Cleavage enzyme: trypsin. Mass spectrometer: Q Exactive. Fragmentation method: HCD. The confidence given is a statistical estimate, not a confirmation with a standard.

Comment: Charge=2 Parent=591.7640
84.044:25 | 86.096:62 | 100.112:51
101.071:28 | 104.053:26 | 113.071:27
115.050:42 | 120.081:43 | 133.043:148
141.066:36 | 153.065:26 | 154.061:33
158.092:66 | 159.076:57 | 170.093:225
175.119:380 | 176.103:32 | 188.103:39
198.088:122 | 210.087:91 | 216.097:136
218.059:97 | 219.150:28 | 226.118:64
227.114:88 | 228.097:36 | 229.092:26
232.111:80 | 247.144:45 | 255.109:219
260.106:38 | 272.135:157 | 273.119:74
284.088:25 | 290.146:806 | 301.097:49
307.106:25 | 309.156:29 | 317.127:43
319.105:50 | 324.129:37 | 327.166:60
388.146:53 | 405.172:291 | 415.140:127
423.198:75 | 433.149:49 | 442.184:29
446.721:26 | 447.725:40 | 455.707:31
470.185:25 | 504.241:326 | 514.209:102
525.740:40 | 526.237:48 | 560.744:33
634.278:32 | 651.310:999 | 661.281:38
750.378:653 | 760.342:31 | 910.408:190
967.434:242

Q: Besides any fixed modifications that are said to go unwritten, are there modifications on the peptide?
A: Yes, it is modified: carbamidomethylation on C5.

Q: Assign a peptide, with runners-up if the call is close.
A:
* GGTGC(+57.02)VFVDDR: high

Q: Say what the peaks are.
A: 115.05 b2, 120.08 imm F, 133.04 imm C(cam), 141.07 internal GT-H2O, 158.09 y1-NH3, 159.08 internal GT, 175.12 y1, 188.10 a3, 198.09 b3-H2O, 216.10 b3, 218.06 internal GC(+57.02), 219.15 internal VF-CO, 232.11 internal C(+57.02)V-CO, 247.14 internal VF, 255.11 b4-H2O, 260.11 internal C(+57.02)V, 272.14 y2-H2O, 273.12 b4, 290.15 y2, 301.10 internal TGC(+57.02)-H2O, 317.13 internal GC(+57.02)V, 319.11 internal TGC(+57.02), 388.15 y3-NH3, 405.17 y3, 415.14 b5-H2O, 433.15 b5, 455.71 y7++, 504.24 y4, 514.21 b6-H2O, 525.74 y9-H2O++, 526.24 y9-H2O++ isotope, 634.28 y5-NH3, 651.31 y5, 661.28 b7-H2O, 750.38 y6, 760.34 b8-H2O, 910.41 y7, 967.43 y8

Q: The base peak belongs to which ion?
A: The m/z 651.310 peak is y5, meaning the last 5 residues (FVDDR), charge 1+.

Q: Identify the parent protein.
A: CO(2)-response secreted protease (CRSP, Q9LNU1, Arabidopsis thaliana), residues 428 to 438 (other genes whose proteins hold it: 4).

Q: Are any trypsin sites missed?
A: None.